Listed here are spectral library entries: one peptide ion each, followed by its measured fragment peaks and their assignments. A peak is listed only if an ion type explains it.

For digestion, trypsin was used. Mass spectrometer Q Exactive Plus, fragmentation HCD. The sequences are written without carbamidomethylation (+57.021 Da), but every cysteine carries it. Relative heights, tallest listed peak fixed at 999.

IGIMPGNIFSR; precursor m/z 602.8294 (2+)
86.097: 999 = Imm-L/I
87.056: 16 = Imm-N
104.053: 103 = Imm-M
112.087: 24 = Imm-R-NH3
120.081: 229 = Imm-F
127.087: 18 = internal-PG-CO
143.118: 49 = a2
155.082: 28 = internal-PG
158.092: 35 = y1-NH3
171.113: 103 = b2
175.119: 86 = y1
217.136: 45 = internal-IM-CO
235.109: 27 = internal-FS
245.130: 21 = internal-IM
269.126: 43 = internal-PGN
284.197: 147 = b3
302.153: 18 = internal-GIM
382.209: 19 = internal-PGNI
395.713: 53 = y7 2+
409.220: 28 = y3
693.367: 53 = y6
773.391: 17 = y7-NH3
790.421: 365 = y7
921.461: 60 = y8
1091.566: 32 = y10
Confidence: 0.99

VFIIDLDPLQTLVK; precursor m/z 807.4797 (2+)
120.081: 445 = Imm-F
129.102: 92 = y1-H2O
130.086: 40 = y1-NH3
147.113: 84 = y1
183.149: 66 = internal-PL-CO
185.093: 26 = internal-DP-CO
199.181: 170 = internal-II-CO
201.124: 67 = internal-ID-CO
211.144: 54 = internal-PL
213.087: 44 = internal-DP
219.149: 673 = a2
227.175: 64 = internal-II
228.172: 36 = y2-H2O
229.118: 80 = internal-ID
233.165: 95 = internal-FI-CO
247.144: 999 = b2
261.160: 68 = internal-FI
326.172: 26 = internal-LDP
339.203: 205 = internal-PLQ
342.203: 93 = internal-IID
344.147: 27 = internal-DLD
360.229: 169 = b3
454.231: 31 = internal-DPLQ
457.231: 37 = internal-IDLD
460.313: 119 = y4
489.272: 24 = internal-FIID
588.370: 41 = y5
652.404: 49 = internal-PLQTLV
798.510: 387 = y7
913.535: 103 = y8
1141.648: 134 = y10
1254.734: 104 = y11
1367.824: 32 = y12
Confidence: 0.99